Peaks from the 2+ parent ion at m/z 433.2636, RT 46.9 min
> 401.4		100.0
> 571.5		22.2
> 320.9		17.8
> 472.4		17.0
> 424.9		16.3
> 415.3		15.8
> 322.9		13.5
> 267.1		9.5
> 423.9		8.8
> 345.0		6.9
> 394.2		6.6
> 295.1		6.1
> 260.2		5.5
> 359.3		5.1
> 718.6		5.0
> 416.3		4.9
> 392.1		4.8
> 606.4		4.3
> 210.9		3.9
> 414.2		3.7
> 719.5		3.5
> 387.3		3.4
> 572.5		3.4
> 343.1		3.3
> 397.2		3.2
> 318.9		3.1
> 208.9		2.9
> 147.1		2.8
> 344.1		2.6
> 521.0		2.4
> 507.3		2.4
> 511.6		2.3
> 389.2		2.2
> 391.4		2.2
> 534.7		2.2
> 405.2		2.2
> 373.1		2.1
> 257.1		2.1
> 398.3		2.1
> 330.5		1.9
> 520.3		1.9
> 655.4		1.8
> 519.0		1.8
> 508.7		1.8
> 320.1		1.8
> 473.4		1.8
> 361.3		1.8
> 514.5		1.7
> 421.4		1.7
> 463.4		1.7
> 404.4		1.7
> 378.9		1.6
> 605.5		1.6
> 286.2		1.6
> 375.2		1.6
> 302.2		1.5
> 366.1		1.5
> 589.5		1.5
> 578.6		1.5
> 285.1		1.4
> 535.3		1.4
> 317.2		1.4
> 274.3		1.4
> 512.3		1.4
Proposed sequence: M[+15.9949]FVLVLK 0.99
Modifications: oxidation on M1
Theoretical neutral mass: 864.5143 Da
Precursor error: -1.9 ppm
Backbone bonds with an ion: 6 of 6
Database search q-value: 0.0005
Observed mass: 864.513 Da
Peak annotations:
| m/z | ion |
|---|---|
| 147.1 | y_1 +K |
| 260.2 | y_2 +L |
| 359.3 | y_3 +V |
| 472.4 | y_4 +L |
| 571.5 | y_5 +V |
| 718.6 | y_6 +F |
| 295.1 | b_2 +M[+15.9949]F |
| 394.2 | b_3 +V |
| 507.3 | b_4 +L |
| 606.4 | b_5 +V |
| 267.1 | a_2 |
| 473.4 | y_4 M+1 |
| 572.5 | y_5 M+1 |

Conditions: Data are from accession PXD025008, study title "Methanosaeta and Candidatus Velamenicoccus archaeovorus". Recorded for this sample: run type: fraction series; organism: Methanosaeta and Candidatus Velamenicoccus archaeovorus (enrichment culture); material: cells; medium: methanogenic medium with limonene as carbon source; extract: 10 000 S pellet (10kS cells); fraction: gel slice 02. Digest: trypsin. Fragmentation: CID; instrument: LTQ Orbitrap Velos. Fragment tolerance: 0.5 m/z.